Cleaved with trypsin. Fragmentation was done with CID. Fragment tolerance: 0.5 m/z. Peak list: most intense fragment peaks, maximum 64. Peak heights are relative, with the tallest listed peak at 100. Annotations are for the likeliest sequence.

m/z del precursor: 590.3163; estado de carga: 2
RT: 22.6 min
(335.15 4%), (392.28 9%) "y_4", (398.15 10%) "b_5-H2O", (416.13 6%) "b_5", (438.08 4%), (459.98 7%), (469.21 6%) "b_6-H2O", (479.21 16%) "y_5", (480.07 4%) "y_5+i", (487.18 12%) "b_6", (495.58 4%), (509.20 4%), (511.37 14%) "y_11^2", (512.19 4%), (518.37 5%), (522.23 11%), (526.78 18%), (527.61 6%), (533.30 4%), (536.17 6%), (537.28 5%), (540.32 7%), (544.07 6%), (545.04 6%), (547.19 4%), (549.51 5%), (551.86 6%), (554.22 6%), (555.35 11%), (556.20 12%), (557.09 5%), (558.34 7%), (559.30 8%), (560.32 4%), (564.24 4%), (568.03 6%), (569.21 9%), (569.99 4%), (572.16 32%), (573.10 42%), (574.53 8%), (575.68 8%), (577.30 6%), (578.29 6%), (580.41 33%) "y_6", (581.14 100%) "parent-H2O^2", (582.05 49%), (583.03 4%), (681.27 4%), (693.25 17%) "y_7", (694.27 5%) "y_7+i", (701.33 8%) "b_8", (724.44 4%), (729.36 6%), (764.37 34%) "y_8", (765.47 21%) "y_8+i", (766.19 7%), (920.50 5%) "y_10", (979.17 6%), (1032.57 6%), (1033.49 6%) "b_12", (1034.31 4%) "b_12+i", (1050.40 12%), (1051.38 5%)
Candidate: SATGVAITSSGTK (near certain, 99%)
Modifications: none
Theoretical neutral mass: 1178.6143 Da
Precursor mass error: +3.2 ppm
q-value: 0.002
Cleavage: one end was not made by the enzyme
Residues the ladder does not order: S1-A2, G4-V5, S10-T12